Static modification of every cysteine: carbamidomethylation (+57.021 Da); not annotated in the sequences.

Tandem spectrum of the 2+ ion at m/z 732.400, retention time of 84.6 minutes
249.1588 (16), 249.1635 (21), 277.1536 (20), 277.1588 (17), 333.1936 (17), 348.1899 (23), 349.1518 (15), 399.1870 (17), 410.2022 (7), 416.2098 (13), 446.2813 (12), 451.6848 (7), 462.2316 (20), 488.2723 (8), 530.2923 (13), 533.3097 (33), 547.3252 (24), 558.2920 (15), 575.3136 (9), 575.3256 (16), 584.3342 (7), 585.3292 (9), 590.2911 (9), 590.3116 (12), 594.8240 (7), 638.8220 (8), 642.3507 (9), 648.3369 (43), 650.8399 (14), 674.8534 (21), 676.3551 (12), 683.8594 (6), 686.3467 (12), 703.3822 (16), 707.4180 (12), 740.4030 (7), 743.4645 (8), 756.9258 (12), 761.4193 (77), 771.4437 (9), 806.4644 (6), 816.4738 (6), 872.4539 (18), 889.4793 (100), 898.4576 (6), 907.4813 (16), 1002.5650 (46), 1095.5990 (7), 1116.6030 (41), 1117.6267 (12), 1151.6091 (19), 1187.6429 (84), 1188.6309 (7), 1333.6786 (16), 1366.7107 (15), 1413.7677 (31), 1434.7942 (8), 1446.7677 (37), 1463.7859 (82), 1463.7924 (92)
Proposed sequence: LYANLQLDSLWK [almost certain]
Monoisotopic mass: 1462.7820 Da
Cleavages seen: 9 of 11
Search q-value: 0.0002
Stretches of unproven order: L1-Y2, W11-K12
Identified fragments: 249.16 a2 | 277.15 b2 | 333.19 y2 | 348.19 b3 | 349.15 internal YAN | 446.28 y3 | 462.23 b4 | 533.31 y4 | 547.33 a5 | 558.29 b5-NH3 | 575.31 b5 | 585.33 y10-H2O^2 | 648.34 y5 | 686.35 b6-NH3 | 703.38 b6 | 761.42 y6 | 816.47 b7 | 872.45 y7-NH3 | 889.48 y7 | 1002.57 y8 | 1116.60 y9 | 1187.64 y10 | 1333.68 y11-NH3 | 1463.79 precursor

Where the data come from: Peptides were produced with trypsin as the protease. Mass spectrometer used: timsTOF HT.